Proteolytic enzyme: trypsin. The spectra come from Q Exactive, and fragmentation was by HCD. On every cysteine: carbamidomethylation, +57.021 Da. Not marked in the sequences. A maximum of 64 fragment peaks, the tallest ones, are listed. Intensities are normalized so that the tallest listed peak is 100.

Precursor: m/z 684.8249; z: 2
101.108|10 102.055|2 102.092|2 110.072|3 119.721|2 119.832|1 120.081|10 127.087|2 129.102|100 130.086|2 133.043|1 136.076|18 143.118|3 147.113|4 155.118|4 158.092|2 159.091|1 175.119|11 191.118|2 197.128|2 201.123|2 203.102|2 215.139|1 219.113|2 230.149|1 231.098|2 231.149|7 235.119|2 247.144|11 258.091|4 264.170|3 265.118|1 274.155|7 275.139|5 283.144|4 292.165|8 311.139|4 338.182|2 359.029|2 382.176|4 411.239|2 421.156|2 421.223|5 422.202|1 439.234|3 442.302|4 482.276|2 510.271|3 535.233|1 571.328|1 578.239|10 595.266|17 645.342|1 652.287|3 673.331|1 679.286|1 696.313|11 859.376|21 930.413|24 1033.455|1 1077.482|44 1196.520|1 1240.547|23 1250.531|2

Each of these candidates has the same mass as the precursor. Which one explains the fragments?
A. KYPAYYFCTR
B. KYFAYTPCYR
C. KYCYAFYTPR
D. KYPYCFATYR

KYFAYTPCYR, listed as B. b and y ions matched: 4 for A, 12 for B, 4 for C and 9 for D.

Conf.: confident
Assigned peaks: 1077.482 y8, 930.413 y7, 1240.547 y9, 859.376 y6, 136.076 immonium Y, 595.266 y4, 696.313 y5, 175.119 y1, 101.108 a1, 120.081 immonium F, 578.239 y4-NH3, 292.165 b2, 274.155 b2-H2O, 421.223 b3-H2O, 275.139 b2-NH3, 283.144 int. YF-CO, 311.139 int. YF, 258.091 int. PC, 382.176 int. YFA, 264.170 a2, 439.234 b3, 510.271 b4, 411.239 a3, 482.276 a4, 219.113 int. FA, 338.182 y2, 158.092 y1-NH3, 191.118 int. FA-CO, 421.156 int. PCY, 679.286 y5-NH3, 645.342 a5, 673.331 b5, 422.202 b3-NH3, 133.043 immonium C(cam), 265.118 int. YT